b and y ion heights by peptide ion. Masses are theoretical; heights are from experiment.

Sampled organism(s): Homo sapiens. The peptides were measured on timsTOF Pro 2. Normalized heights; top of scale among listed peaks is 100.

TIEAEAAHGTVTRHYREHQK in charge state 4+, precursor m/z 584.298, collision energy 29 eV
    215.139 : 34 b2
    271.140 : 16 y4(2+)
    275.171 : 20 y2
    344.182 : 32 b3
    412.230 : 14 y3
    415.219 : 10 b4
    430.722 : 13 y6(2+)
    499.252 : 17 y7(2+)
    541.273 : 17 y4
    544.261 : 9 b5
    577.302 : 19 y8(2+)
    591.293 : 16 b12(2+)
    615.298 : 14 b6
    627.826 : 26 y9(2+)
    669.344 : 11 b13(2+)
    677.360 : 20 y10(2+)
    686.336 : 15 b7
    727.884 : 16 y11(2+)
    756.395 : 100 y12(2+)
    824.924 : 52 y13(2+)
    860.437 : 28 y6
    860.443 : 60 y14(2+)
    895.961 : 52 y15(2+)
    897.456 : 14 b16(2+)
    960.483 : 48 y16(2+)
    961.977 : 27 b17(2+)
    996.001 : 22 y17(2+)
    997.496 : 14 y7
    1060.523 : 8 y18(2+)

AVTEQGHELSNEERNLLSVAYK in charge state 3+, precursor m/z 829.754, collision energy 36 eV
    272.160 : 71 b3
    310.176 : 65 y2
    381.213 : 68 y3
    401.203 : 21 b4
    480.282 : 41 y4
    483.238 : 28 b9(2+)
    529.262 : 83 b5
    532.317 : 45 y9(2+)
    567.314 : 23 y5
    586.283 : 38 b6
    596.838 : 86 y10(2+)
    680.398 : 33 y6
    718.381 : 58 y12(2+)
    723.342 : 41 b7
    761.897 : 94 y13(2+)
    790.869 : 24 b14(2+)
    793.482 : 38 y7
    818.439 : 48 y14(2+)
    847.890 : 35 b15(2+)
    852.385 : 29 b8
    882.960 : 57 y15(2+)
    904.432 : 29 b16(2+)
    907.525 : 10 y8
    951.489 : 54 y16(2+)
    960.974 : 48 b17(2+)
    965.469 : 61 b9
    980.000 : 100 y17(2+)
    1004.490 : 81 b18(2+)
    1044.029 : 100 y18(2+)
    1052.501 : 24 b10
    1054.024 : 49 b19(2+)
    1089.543 : 78 b20(2+)
    1108.551 : 56 y19(2+)
    1159.075 : 72 y20(2+)
    1171.075 : 54 b21(2+)
    1192.668 : 24 y10
    1208.609 : 17 y21(2+)
    1295.586 : 31 b12
    1321.711 : 29 y11
    1424.629 : 12 b13
    1522.786 : 18 y13

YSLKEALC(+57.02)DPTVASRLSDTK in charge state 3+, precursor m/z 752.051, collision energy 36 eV
    248.160 : 56 y2
    450.219 : 56 y4
    492.282 : 43 b4
    587.825 : 100 y11(2+)
    621.324 : 38 b5
    639.805 : 67 b11(2+)
    645.338 : 77 y12(2+)
    724.858 : 61 b13(2+)
    725.354 : 75 y13(2+)
    781.896 : 59 y14(2+)
    805.445 : 72 b7
    806.437 : 6 y7
    817.414 : 69 y15(2+)
    877.474 : 80 y8
    881.936 : 93 y16(2+)
    945.983 : 45 y17(2+)
    946.483 : 60 b17(2+)
    965.476 : 41 b8
    976.542 : 36 y9
    1003.996 : 44 b18(2+)
    1046.041 : 40 y19(2+)
    1077.590 : 28 y10
    1080.503 : 31 b9
    1174.643 : 41 y11
    1278.604 : 36 b11
    1449.700 : 36 y13

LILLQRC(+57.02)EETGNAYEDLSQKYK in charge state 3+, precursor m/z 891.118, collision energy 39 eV
    310.176 : 64 y2
    653.362 : 72 y5
    749.888 : 88 b13(2+)
    766.446 : 73 y6
    1010.515 : 38 y8
    1181.589 : 30 b20(2+)
    1223.089 : 100 y20(2+)
    1244.616 : 55 y10
    1358.659 : 27 y11
    1415.680 : 95 y12
    1498.768 : 8 b13

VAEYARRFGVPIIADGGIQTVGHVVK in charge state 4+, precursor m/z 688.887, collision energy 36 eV
    300.155 : 8 b3
    345.250 : 17 y3
    482.309 : 14 y4
    490.798 : 21 y9(2+)
    539.330 : 31 y5
    547.819 : 16 y11(2+)
    575.312 : 15 b10(2+)
    638.398 : 17 y6
    680.380 : 15 b12(2+)
    690.357 : 10 b6
    736.922 : 18 b13(2+)
    739.446 : 14 y7
    772.441 : 17 b14(2+)
    802.462 : 13 y16(2+)
    829.954 : 17 b15(2+)
    858.465 : 14 b16(2+)
    867.505 : 7 y8
    880.507 : 9 y18(2+)
    886.976 : 100 b17(2+)
    943.518 : 19 b18(2+)
    1007.547 : 11 b19(2+)
    1037.610 : 14 y10
    1058.071 : 13 b20(2+)
    1094.632 : 4 y11
    1107.605 : 7 b21(2+)
    1136.116 : 10 b22(2+)
    1209.659 : 8 y12
    1280.696 : 11 y13
    1291.714 : 6 y24(2+)

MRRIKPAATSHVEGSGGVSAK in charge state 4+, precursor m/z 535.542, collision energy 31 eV
    218.150 : 85 y2
    404.250 : 46 y4
    427.263 : 31 b7(2+)
    461.272 : 69 y5
    462.782 : 100 b8(2+)
    518.293 : 20 y6
    556.821 : 6 b10(2+)
    557.334 : 63 b4
    605.325 : 54 y7
    625.351 : 76 b11(2+)
    662.347 : 66 y8
    674.885 : 57 b12(2+)
    791.389 : 55 y9
    1112.636 : 54 b10

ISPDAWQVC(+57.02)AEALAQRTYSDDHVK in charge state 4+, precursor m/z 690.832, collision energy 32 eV
    383.240 : 67 y3
    413.203 : 51 b4
    484.240 : 53 b5
    498.267 : 48 y4
    624.802 : 57 y10(2+)
    660.321 : 11 y11(2+)
    670.320 : 26 b6
    716.863 : 56 y12(2+)
    752.381 : 45 y13(2+)
    798.378 : 44 b7
    816.902 : 43 y14(2+)
    852.421 : 68 y15(2+)
    897.446 : 53 b8
    932.436 : 84 y16(2+)
    964.437 : 19 y8
    981.971 : 100 y17(2+)
    1046.000 : 42 y18(2+)
    1128.514 : 22 b10
    1139.039 : 82 y19(2+)
    1174.558 : 52 y20(2+)
    1328.594 : 28 b12
    1432.718 : 26 y12